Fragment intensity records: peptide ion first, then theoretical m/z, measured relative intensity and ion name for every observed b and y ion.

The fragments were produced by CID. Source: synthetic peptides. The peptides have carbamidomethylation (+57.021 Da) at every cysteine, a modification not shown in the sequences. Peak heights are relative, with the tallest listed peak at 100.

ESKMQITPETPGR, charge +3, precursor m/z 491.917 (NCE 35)
165.100 1 y3^2
173.092 1 b3^2
175.119 1 y1
215.624 1 y4^2
217.082 1 b2
232.140 1 y2
280.145 1 y5^2
302.642 1 b5^2
328.672 100 y6^2
329.193 100 y3
345.177 1 b3
359.184 2 b6^2
379.196 19 y7^2
409.707 28 b7^2
430.241 6 y4
435.738 1 y8^2
458.234 1 b8^2
476.217 4 b4
522.755 1 b9^2
559.283 3 y5
565.287 1 y10^2
573.279 1 b10^2
604.276 1 b5
621.805 1 b11^2
629.335 1 y11^2
650.316 1 b12^2
656.336 83 y6
717.360 3 b6
757.384 3 y7
818.408 12 b7
870.468 1 y8
1044.503 1 b9

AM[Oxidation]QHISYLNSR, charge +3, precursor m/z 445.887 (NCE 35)
175.119 1 y1
188.601 1 y3^2
219.080 9 b2
242.602 4 b4^2
245.143 10 y4^2
262.151 10 y2
299.144 20 b5^2
326.674 11 y5^2
342.660 26 b6^2
347.138 2 b3
370.190 4 y6^2
376.194 100 y3
426.732 28 y7^2
480.734 18 b8^2
484.197 42 b4
489.278 61 y4
495.262 5 y8^2
537.755 5 b9^2
559.291 55 y9^2
581.271 1 b10^2
597.281 9 b5
632.809 41 y10^2
652.341 43 y5
684.313 12 b6
739.373 43 y6
847.377 21 b7
852.457 3 y7
960.461 1 b8
989.516 1 y8

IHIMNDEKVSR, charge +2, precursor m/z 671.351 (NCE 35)
251.150 44 b2
262.151 4 y2
305.163 1 b5^2
361.219 4 y3
364.234 40 b3
367.196 1 y6^2
424.217 1 y7^2
427.197 1 b7^2
489.314 10 y4
489.737 10 y8^2
491.245 1 b8^2
495.275 4 b4
540.779 1 b9^2
546.279 24 y9^2
584.295 1 b10^2
609.318 5 b5
614.809 81 y10^2
618.357 22 y5
724.345 10 b6
733.384 9 y6
847.427 27 y7
853.387 7 b7
978.467 79 y8
981.482 4 b8
1080.551 3 b9
1091.551 100 y9
1167.583 3 b10
1228.610 1 y10

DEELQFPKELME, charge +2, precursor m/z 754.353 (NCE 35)
245.077 4 b2
279.101 3 y2
374.119 5 b3
392.185 4 y3
447.225 2 y7^2
487.203 5 b4
494.243 46 b8^2
511.255 4 y8^2
521.228 2 y4
558.764 16 b9^2
567.797 9 y9^2
615.262 29 b5
615.306 29 b10^2
632.318 10 y10^2
649.323 11 y5
680.826 100 b11^2
696.839 38 y11^2
746.375 36 y6
762.330 8 b6
859.383 3 b7
893.444 18 y7
987.478 3 b8
1021.502 6 y8
1116.521 5 b9
1134.586 4 y9
1229.605 8 b10
1263.629 1 y10
1360.645 5 b11

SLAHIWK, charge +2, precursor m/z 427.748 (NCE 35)
147.113 5 y1
201.123 25 b2
205.113 1 b4^2
272.160 4 b3
292.171 3 y4^2
327.690 36 y5^2
333.192 17 y2
354.695 1 b6^2
384.232 10 y6^2
409.219 9 b4
446.276 10 y3
522.303 14 b5
583.335 22 y4
654.372 100 y5
708.383 16 b6
767.456 1 y6

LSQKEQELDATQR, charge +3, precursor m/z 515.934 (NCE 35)
175.119 2 y1
201.123 13 b2
229.142 2 b4^2
238.135 1 y4^2
293.663 1 b5^2
295.648 2 y5^2
303.178 7 y2
329.182 1 b3
352.190 11 y6^2
357.693 4 b6^2
404.225 29 y3
416.712 1 y7^2
422.214 30 b7^2
457.277 6 b4
475.262 38 y4
478.756 40 b8^2
480.741 3 y8^2
536.269 39 b9^2
545.262 1 y9^2
571.788 25 b10^2
586.320 3 b5
590.289 100 y5
609.310 21 y10^2
622.312 4 b11^2
673.339 89 y11^2
686.341 4 b12^2
703.373 20 y6
714.378 6 b6
716.855 70 y12^2
832.416 4 y7
843.421 22 b7
956.505 3 b8
960.474 1 y8
1071.532 1 b9
1089.517 1 y9
1142.569 1 b10
1243.616 1 b11

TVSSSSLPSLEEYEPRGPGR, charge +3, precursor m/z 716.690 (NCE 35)
201.123 1 b2
288.155 2 b3
320.188 2 y6^2
329.193 1 y3
375.187 1 b4
384.709 1 y7^2
386.215 1 y4
462.219 4 b5
466.241 1 y8^2
530.762 2 y9^2
549.251 1 b6
595.283 2 y10^2
639.369 2 y6
662.336 7 b7
695.341 5 y12^2
743.868 100 y13^2
759.388 1 b8
768.411 1 y7
800.410 21 y14^2
843.926 38 y15^2
846.420 2 b9
881.928 1 b16^2
887.442 26 y16^2
910.439 1 b17^2
930.958 26 y17^2
931.474 26 y8
958.965 2 b18^2
959.504 1 b10
987.476 1 b19^2
1024.008 1 y19^2
1060.517 1 y9
1088.547 1 b11
1189.560 1 y10
1217.590 1 b12
1302.644 1 y11
1380.653 1 b13
1509.696 1 b14

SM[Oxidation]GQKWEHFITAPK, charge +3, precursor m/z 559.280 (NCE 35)
158.105 1 y3^2
235.075 15 b2
244.166 19 y2
265.171 1 y5^2
292.096 3 b3
315.203 7 y3
367.668 5 b6^2
407.235 22 y7^2
416.250 13 y4
420.155 5 b4
432.189 7 b7^2
500.719 20 b8^2
529.334 43 y5
548.250 19 b5
574.253 22 b9^2
628.843 9 y10^2
630.795 13 b10^2
676.403 51 y6
681.319 15 b11^2
692.872 8 y11^2
716.838 38 b12^2
721.383 100 y12^2
734.329 9 b6
765.364 14 b13^2
794.901 2 y13^2
813.462 11 y7
863.372 8 b7
942.504 2 y8
1000.431 2 b8
1128.584 3 y9
1256.679 1 y10
1260.583 1 b10
1441.759 1 y12

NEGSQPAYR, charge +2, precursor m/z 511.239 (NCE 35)
175.119 23 y1
244.093 38 b2
301.114 10 b3
317.669 3 y5^2
338.182 9 y2
361.185 9 y6^2
388.146 23 b4
409.219 21 y3
506.272 94 y4
516.205 2 b5
613.258 14 b6
634.331 34 y5
721.363 21 y6
778.384 100 y7
847.358 18 b8
907.427 4 y8

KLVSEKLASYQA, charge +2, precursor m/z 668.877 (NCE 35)
218.114 5 y2
242.186 4 b2
341.255 8 b3
343.216 2 b6^2
381.177 3 y3
428.287 4 b4
435.276 1 b8^2
455.237 4 y8^2
468.209 7 y4
498.753 2 y9^2
539.246 5 y5
548.288 1 y10^2
557.329 16 b5
560.324 10 b10^2
624.353 100 b11^2
652.330 22 y6
685.424 7 b6
780.425 13 y7
798.508 8 b7
869.545 25 b8
909.468 7 y8
956.578 8 b9
996.500 16 y9
1095.568 22 y10
1119.641 23 b10
1208.652 17 y11
1247.699 1 b11

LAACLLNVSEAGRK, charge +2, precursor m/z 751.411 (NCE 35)
256.166 3 b3
303.214 13 y2
360.235 6 y3
416.196 18 b4
430.733 3 y8^2
431.272 37 y4
487.275 3 y9^2
529.280 27 b5
543.817 6 y10^2
560.315 17 y5
623.832 43 y11^2
642.364 14 b6
647.347 98 y6
659.351 95 y12^2
678.359 9 b13^2
694.869 35 y13^2
746.416 7 y7
756.407 2 b7
855.476 23 b8
860.458 100 y8
942.508 2 b9
973.543 93 y9
1071.550 17 b10
1086.627 42 y10
1142.587 3 b11
1199.609 2 b12
1246.657 12 y11
1317.694 8 y12
1355.710 10 b13